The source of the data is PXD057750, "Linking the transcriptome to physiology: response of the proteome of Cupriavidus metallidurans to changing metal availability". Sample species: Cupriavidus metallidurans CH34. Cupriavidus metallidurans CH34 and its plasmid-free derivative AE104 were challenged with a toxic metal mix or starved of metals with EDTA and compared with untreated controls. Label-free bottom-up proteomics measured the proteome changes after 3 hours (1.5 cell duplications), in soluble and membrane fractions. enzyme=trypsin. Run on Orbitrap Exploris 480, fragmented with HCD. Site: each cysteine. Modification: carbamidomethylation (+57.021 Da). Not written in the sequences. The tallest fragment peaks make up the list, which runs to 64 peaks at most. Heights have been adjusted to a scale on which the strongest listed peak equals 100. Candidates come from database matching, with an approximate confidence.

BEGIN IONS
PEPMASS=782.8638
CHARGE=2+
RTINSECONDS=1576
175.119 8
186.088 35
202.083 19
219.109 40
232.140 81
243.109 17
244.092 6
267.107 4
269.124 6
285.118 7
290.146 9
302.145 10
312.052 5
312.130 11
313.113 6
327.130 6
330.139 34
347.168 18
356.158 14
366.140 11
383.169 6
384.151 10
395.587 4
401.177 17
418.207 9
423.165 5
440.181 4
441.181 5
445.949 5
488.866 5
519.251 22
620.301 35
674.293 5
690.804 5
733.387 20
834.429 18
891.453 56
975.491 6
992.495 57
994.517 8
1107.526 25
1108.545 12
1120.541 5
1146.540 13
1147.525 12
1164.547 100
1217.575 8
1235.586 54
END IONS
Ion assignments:
  175.12 y1+
  232.14 y2+
  347.17 y3+
  418.21 y4+
  519.25 y5+
  620.30 y6+
  733.39 y7+
  834.43 y8+
  891.45 y9+
  992.50 y10+
  1107.53 y11+
  1164.55 y12+
  1235.59 y13+
  202.08 b3+
  330.14 b4+
  401.18 b5+
  1147.53 b13+
  1146.54 y12-H2O+
  1217.58 y13-H2O+
  312.13 b4-H2O+
  313.11 b4-NH3+
  383.17 b5-H2O+
  384.15 b5-NH3+
  302.15 a4+
  186.09 int GQ
  243.11 int GGQ
  244.09 int AGD
Best match: SGGQAGDTGTLTTADGR (very high)
Modified residues: none | Theoretical neutral mass: 1563.7125 Da | Share of listed intensity explained: 81% | Cleavages seen: 14 of 16 | Protein: Alanine--tRNA ligase (Rmet_2509, Q1LKE0) | Residues: 41-57 | Protein's organism: Cupriavidus metallidurans